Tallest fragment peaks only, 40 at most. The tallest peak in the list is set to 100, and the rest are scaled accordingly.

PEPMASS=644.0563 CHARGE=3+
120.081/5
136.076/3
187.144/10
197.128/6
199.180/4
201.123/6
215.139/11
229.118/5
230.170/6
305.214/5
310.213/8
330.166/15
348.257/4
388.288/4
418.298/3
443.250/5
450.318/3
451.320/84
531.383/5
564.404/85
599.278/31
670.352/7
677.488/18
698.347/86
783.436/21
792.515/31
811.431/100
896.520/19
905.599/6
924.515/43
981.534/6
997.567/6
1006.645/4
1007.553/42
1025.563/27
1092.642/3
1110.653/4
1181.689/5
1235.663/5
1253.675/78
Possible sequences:
* RESPEVLLTLDILK[TMTpro], secure
Mods: a TMTpro tag on K14
Theoretical neutral mass: 1929.1471 Da
Mass error: -0.0 ppm
Explained intensity: 92%
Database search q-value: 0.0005
Measured neutral mass: 1929.147 Da
Peak labels:
811.431 b7
698.347 b6
564.404 y2
451.320 y1
1253.675 b11
924.515 b8
1007.553 b9-18
792.515 y4
599.278 b5
1025.563 b9
783.436 a7
896.520 a8
677.488 y3
330.166 TLD internal
215.139 LT internal
187.144 LT-28 internal
670.352 a6
201.123 EV-28 internal
905.599 y5
997.567 a9
197.128 LT-18 internal
1235.663 b11-18
305.214 whole tag
443.250 LTLD internal
229.118 EV internal
1006.645 y6

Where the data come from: The sample was obtained from Rattus norvegicus. The sample: material: hippocampus; time: young adult (8 weeks old at start); tmt mix: ethanol gavage and water gavage rats; fraction: 2. Proteolysis: trypsin. Instrument | Q Exactive HF.